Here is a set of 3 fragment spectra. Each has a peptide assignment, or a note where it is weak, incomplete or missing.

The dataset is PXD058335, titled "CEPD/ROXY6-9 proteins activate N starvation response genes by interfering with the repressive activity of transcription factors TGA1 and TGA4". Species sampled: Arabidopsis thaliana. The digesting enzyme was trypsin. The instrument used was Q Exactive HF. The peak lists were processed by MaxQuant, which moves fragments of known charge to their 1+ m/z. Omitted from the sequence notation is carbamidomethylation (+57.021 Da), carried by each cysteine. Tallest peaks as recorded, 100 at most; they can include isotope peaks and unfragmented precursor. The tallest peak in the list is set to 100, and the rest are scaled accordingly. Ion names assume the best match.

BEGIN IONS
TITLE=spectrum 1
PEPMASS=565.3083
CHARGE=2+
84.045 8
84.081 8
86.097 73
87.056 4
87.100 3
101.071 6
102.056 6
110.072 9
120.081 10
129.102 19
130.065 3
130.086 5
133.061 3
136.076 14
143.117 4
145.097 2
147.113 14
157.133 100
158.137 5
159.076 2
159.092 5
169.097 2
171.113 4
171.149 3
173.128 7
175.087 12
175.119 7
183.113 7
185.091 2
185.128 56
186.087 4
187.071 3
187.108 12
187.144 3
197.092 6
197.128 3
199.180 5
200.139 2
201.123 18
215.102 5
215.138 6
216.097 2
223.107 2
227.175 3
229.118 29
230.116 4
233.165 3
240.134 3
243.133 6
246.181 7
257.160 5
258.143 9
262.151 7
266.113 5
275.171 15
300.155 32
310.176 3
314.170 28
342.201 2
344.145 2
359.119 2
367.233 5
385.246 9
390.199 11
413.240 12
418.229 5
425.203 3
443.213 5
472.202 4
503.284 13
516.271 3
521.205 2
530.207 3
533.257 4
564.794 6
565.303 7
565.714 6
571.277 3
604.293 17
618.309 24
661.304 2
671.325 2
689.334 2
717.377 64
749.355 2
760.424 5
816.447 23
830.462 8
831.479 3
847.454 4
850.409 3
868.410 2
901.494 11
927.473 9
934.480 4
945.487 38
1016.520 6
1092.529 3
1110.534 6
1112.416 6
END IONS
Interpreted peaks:
147.113 → y(1) +K
246.181 → y(2) +V
418.229 → y(4) +GD
533.257 → y(5) +D
604.293 → y(6) +A
717.377 → y(7) +I
830.462 → y(8) +I
901.494 → y(9) +A
1016.520 → y(10) +D
229.118 → b(2) +LD
300.155 → b(3) +A
413.240 → b(4) +I
129.102 → y(1)-H2O
130.086 → y(1)-NH3
201.123 → a(2)
385.246 → a(4)
359.119 → int(ADGD)
84.081 → imm K-NH3
86.097 → imm L/I
87.100 → imm L/I isotope
Interpretation: LDAIIADGDVK
Probability: 99%
Modified residues: none
Molecular formula: C49H84N12O18
Further peaks fit a co-eluting peptide: AIEVVDLDQK (2+), giving b(2) 185.128, y(2) 275.171, b(3) 314.170, y(3) 390.199, y(4) 503.284, y(5) 618.309, y(7) 816.447, y(8) 945.487

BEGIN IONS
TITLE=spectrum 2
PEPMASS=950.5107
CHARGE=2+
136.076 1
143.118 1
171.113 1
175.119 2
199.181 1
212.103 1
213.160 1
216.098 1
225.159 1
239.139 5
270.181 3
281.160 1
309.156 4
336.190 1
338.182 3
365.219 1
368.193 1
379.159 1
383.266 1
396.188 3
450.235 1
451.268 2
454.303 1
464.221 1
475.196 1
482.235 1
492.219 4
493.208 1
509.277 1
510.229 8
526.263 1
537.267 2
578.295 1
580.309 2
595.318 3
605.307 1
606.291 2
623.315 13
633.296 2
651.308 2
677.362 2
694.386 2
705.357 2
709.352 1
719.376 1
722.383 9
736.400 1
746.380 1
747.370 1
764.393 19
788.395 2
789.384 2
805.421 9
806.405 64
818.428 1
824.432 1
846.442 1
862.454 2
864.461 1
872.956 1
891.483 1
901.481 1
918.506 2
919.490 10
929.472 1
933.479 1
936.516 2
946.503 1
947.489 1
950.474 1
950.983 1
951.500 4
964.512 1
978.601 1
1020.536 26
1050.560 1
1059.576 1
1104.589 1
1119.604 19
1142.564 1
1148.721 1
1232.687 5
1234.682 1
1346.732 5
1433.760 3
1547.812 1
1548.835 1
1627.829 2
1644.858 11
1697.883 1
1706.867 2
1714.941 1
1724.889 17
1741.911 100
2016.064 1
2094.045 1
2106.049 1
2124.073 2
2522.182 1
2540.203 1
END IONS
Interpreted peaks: none made
Interpretation: no confident match

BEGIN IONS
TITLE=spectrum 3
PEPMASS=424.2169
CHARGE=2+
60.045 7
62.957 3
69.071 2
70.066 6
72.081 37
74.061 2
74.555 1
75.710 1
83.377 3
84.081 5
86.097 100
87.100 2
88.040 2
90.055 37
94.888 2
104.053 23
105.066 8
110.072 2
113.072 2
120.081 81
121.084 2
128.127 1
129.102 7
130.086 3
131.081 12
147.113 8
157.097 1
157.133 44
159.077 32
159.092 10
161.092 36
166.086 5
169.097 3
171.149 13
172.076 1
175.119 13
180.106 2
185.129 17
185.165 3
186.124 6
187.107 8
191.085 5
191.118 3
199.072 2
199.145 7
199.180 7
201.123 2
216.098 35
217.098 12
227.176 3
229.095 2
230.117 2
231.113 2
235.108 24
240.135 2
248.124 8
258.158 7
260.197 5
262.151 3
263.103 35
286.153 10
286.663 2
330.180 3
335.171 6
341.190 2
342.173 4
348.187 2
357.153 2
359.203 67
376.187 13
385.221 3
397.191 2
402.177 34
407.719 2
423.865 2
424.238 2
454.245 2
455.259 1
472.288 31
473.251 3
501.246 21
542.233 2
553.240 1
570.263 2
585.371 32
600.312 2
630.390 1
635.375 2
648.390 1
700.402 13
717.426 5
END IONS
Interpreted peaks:
175.119 → y(1) +R
262.151 → y(2) +S
359.203 → y(3) +P
472.288 → y(4) +L
585.371 → y(5) +L
700.402 → y(6) +D
341.190 → y(3)-H2O
455.259 → y(4)-NH3
199.072 → b(2)-CH4SO
60.045 → imm S
70.066 → imm P
86.097 → imm L/I
88.040 → imm D
104.053 → imm M
87.100 → imm L/I isotope
Interpretation: M[+15.9949]DLLPSR
Probability: 90%
Modified residues: oxidation on M1
Molecular formula: C35H62N10O12S